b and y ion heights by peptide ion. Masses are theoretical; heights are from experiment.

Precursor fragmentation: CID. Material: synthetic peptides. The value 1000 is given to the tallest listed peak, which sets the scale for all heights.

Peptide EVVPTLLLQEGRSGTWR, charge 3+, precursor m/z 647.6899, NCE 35
229.118: 9 [b2]
260.137: 2 [y4^2]
303.653: 1 [y5^2]
328.187: 12 [b3]
361.198: 3 [y2]
381.704: 3 [y6^2]
410.215: 16 [y7^2]
425.239: 4 [b4]
462.246: 5 [y3]
474.736: 17 [y8^2]
519.267: 9 [y4]
526.287: 1 [b5]
538.765: 1000 [y9^2]
595.307: 151 [y10^2]
606.299: 14 [y5]
639.371: 13 [b6]
651.849: 26 [y11^2]
668.385: 4 [b12^2]
708.391: 62 [y12^2]
711.901: 4 [b13^2]
740.412: 1 [b14^2]
752.455: 3 [b7]
758.915: 30 [y13^2]
762.401: 2 [y6]
807.442: 610 [y14^2]
819.422: 3 [y7]
856.976: 58 [y15^2]
865.539: 4 [b8]
883.975: 4 [b16^2]
906.510: 3 [y16^2]
948.465: 5 [y8]
993.598: 1 [b9]
1076.523: 1 [y9]
1122.641: 1 [b10]

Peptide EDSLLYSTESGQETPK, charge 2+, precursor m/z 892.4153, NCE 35
332.109: 20 [b3]
345.213: 107 [y3]
438.209: 14 [y8^2]
445.193: 36 [b4]
474.256: 40 [y4]
532.249: 6 [y10^2]
558.277: 137 [b5]
602.314: 44 [y5]
613.780: 12 [y11^2]
659.336: 204 [y6]
670.322: 16 [y12^2]
721.340: 201 [b6]
746.368: 367 [y7]
770.380: 27 [y14^2]
808.372: 68 [b7]
875.411: 270 [y8]
909.420: 21 [b8]
976.458: 301 [y9]
1038.463: 88 [b9]
1063.490: 1000 [y10]
1125.495: 67 [b10]
1182.516: 16 [b11]
1226.554: 903 [y11]
1310.575: 50 [b12]
1339.638: 195 [y12]
1439.617: 122 [b13]
1452.722: 18 [y13]
1539.754: 8 [y14]
1540.665: 184 [b14]
1637.718: 4 [b15]
1654.781: 1 [y15]

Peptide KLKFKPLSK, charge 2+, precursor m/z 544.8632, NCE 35
234.145: 76 [y2]
242.186: 151 [b2]
259.178: 14 [b4^2]
323.226: 4 [b5^2]
347.229: 30 [y3]
360.226: 11 [y6^2]
370.281: 115 [b3]
371.752: 39 [b6^2]
424.274: 206 [y7^2]
428.294: 50 [b7^2]
444.282: 339 [y4]
471.810: 241 [b8^2]
480.816: 1000 [y8^2]
517.350: 233 [b4]
572.377: 150 [y5]
645.445: 161 [b5]
719.445: 427 [y6]
742.497: 47 [b6]
847.540: 513 [y7]
855.581: 132 [b7]
942.614: 182 [b8]
960.624: 394 [y8]

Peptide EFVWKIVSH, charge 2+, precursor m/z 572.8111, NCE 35
228.134: 6 [y4^2]
243.109: 259 [y2]
277.118: 297 [b2]
292.182: 11 [y5^2]
342.177: 155 [y3]
376.187: 145 [b3]
385.221: 173 [y6^2]
402.226: 1 [b6^2]
434.756: 603 [y7^2]
451.760: 2 [b7^2]
455.261: 292 [y4]
495.276: 6 [b8^2]
508.290: 436 [y8^2]
562.266: 91 [b4]
583.356: 395 [y5]
690.361: 18 [b5]
769.436: 1000 [y6]
803.445: 125 [b6]
868.504: 413 [y7]
902.513: 249 [b7]
989.545: 230 [b8]

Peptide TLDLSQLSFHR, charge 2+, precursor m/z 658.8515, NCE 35
215.139: 91 [b2]
312.178: 187 [y2]
330.166: 407 [b3]
330.185: 407 [y5^2]
394.214: 22 [y6^2]
437.730: 82 [y7^2]
443.250: 79 [b4]
459.246: 318 [y3]
494.272: 342 [y8^2]
530.282: 69 [b5]
546.278: 846 [y4]
551.786: 902 [y9^2]
571.796: 18 [b10^2]
608.328: 90 [y10^2]
658.341: 1 [b6]
771.425: 181 [b7]
787.421: 437 [y6]
858.457: 66 [b8]
874.453: 1000 [y7]
987.537: 288 [y8]
1005.525: 26 [b9]
1102.564: 463 [y9]
1142.584: 193 [b10]
1215.648: 3 [y10]

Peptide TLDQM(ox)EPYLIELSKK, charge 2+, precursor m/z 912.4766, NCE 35
275.208: 11 [y2]
330.166: 24 [b3]
362.240: 66 [y3]
458.225: 43 [b4]
475.324: 122 [y4]
497.303: 8 [y8^2]
545.829: 31 [y9^2]
604.366: 316 [y5]
605.260: 90 [b5]
610.350: 9 [y10^2]
683.868: 35 [y11^2]
717.451: 243 [y6]
734.303: 95 [b6]
747.897: 265 [y12^2]
805.411: 755 [y13^2]
830.535: 137 [y7]
831.355: 52 [b7]
839.424: 11 [b14^2]
861.953: 56 [y14^2]
993.598: 47 [y8]
994.419: 49 [b8]
1090.651: 1000 [y9]
1107.503: 81 [b9]
1219.693: 356 [y10]
1220.587: 272 [b10]
1349.629: 72 [b11]
1366.729: 174 [y11]
1462.713: 53 [b12]
1494.787: 16 [y12]
1549.745: 26 [b13]
1609.814: 49 [y13]
1677.840: 9 [b14]

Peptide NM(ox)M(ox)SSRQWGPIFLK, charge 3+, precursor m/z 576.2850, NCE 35
204.136: 1 [y3^2]
260.197: 30 [y2]
262.086: 123 [b2]
309.205: 49 [y5^2]
337.715: 34 [y6^2]
370.147: 57 [b6^2]
407.265: 218 [y3]
409.121: 30 [b3]
430.755: 38 [y7^2]
434.176: 89 [b7^2]
494.784: 24 [y8^2]
496.153: 56 [b4]
520.349: 55 [y4]
527.216: 126 [b8^2]
555.726: 241 [b9^2]
572.835: 1 [y9^2]
583.185: 5 [b5]
604.253: 13 [b10^2]
616.351: 152 [y10^2]
617.402: 287 [y5]
659.867: 541 [y11^2]
660.795: 111 [b11^2]
674.424: 507 [y6]
733.385: 1000 [y12^2]
734.329: 206 [b12^2]
739.286: 48 [b6]
790.871: 65 [b13^2]
806.902: 50 [y13^2]
860.503: 197 [y7]
867.345: 39 [b7]
988.561: 44 [y8]
1053.424: 11 [b8]
1110.446: 9 [b9]
1207.498: 1 [b10]
1320.582: 1 [b11]
1467.651: 1 [b12]

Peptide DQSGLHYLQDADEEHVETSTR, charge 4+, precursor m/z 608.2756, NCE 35
175.119: 7 [y1]
182.103: 5 [y3^2]
232.627: 5 [y4^2]
244.093: 251 [b2]
276.167: 8 [y2]
277.144: 11 [y7^3]
297.148: 20 [y5^2]
319.648: 11 [b6^2]
331.125: 33 [b3]
363.172: 10 [y9^3]
363.199: 10 [y3]
388.146: 8 [b4]
401.180: 16 [b7^2]
401.514: 16 [y10^3]
415.212: 36 [y7^2]
425.193: 15 [y11^3]
457.722: 66 [b8^2]
463.536: 52 [y12^3]
464.246: 45 [y4]
479.733: 91 [y8^2]
506.222: 119 [y13^3]
521.751: 102 [b9^2]
544.254: 200 [y9^2]
580.248: 96 [b15^3]
593.289: 124 [y5]
601.768: 358 [y10^2]
637.286: 348 [y11^2]
638.289: 89 [b6]
656.285: 26 [b17^3]
672.297: 48 [b12^2]
681.652: 140 [y17^3]
692.357: 31 [y6]
694.800: 1000 [y12^2]
700.659: 971 [y18^3]
736.818: 43 [b13^2]
752.661: 9 [b20^3]
772.356: 14 [y20^3]
801.339: 29 [b14^2]
801.353: 29 [b7]
815.371: 108 [y14^2]
829.416: 27 [y7]
869.869: 8 [b15^2]
896.903: 48 [y15^2]
914.437: 80 [b8]
919.403: 8 [b16^2]
958.459: 6 [y8]
965.432: 9 [y16^2]
1034.448: 4 [b18^2]
1042.495: 17 [b9]
1050.485: 9 [y18^2]
1087.501: 2 [y9]
1128.488: 2 [b20^2]
1472.629: 1 [b13]

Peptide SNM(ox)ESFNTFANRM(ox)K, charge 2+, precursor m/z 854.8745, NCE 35
294.148: 49 [y2]
349.118: 46 [b3]
442.226: 25 [y7^2]
450.249: 109 [y3]
478.160: 117 [b4]
499.248: 31 [y8^2]
564.292: 239 [y4]
565.192: 136 [b5]
616.298: 284 [y10^2]
635.329: 400 [y5]
680.819: 217 [y11^2]
708.304: 125 [b12^2]
712.261: 55 [b6]
754.337: 392 [y12^2]
781.822: 235 [b13^2]
782.398: 1000 [y6]
811.359: 291 [y13^2]
826.304: 121 [b7]
883.445: 224 [y7]
927.351: 84 [b8]
997.488: 352 [y8]
1074.420: 52 [b9]
1144.557: 207 [y9]
1145.457: 173 [b10]
1231.589: 405 [y10]
1259.500: 30 [b11]
1360.631: 117 [y11]
1415.601: 96 [b12]
1507.667: 5 [y12]
1562.636: 33 [b13]